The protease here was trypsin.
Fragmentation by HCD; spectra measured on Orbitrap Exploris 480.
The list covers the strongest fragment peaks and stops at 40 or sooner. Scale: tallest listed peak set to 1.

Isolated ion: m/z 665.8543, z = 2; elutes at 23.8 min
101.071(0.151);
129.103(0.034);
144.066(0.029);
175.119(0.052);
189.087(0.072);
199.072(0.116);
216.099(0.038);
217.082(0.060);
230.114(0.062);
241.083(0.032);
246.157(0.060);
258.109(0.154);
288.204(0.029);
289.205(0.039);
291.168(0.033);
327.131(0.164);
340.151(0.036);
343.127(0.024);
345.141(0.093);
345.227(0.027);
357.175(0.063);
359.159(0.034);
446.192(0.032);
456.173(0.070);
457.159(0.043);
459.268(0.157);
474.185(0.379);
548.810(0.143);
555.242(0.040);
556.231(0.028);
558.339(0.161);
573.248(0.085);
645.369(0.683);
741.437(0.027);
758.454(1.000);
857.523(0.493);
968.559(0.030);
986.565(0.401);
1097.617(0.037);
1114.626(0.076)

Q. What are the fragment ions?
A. Imm-Q 101.071 | y1 175.119 | a2 189.087 | b2-H2O 199.072 | b2 217.082 | internal TQ 230.114 | y2 246.157 | internal QE 258.109 | b3-H2O 327.131 | b3 345.141 | y3 345.227 | internal QEV 357.175 | internal TQE 359.159 | a4 446.192 | b4-H2O 456.173 | b4-NH3 457.159 | y4 459.268 | b4 474.185 | y10-H2O++ 548.810 | b5-H2O 555.242 | b5-NH3 556.231 | y5 558.339 | b5 573.248 | y6 645.369 | y7 758.454 | y8 857.523 | y9-H2O 968.559 | y9 986.565 | y10 1114.626

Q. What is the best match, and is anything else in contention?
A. DTQEVLSVNVAR
P(correct): 99%
Alternative assignments: none found

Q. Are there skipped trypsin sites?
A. No site was missed.

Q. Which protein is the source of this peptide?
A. Phosphoenolpyruvate synthase (ppsA, Q6LY97, Methanococcus maripaludis), residues 236 to 247.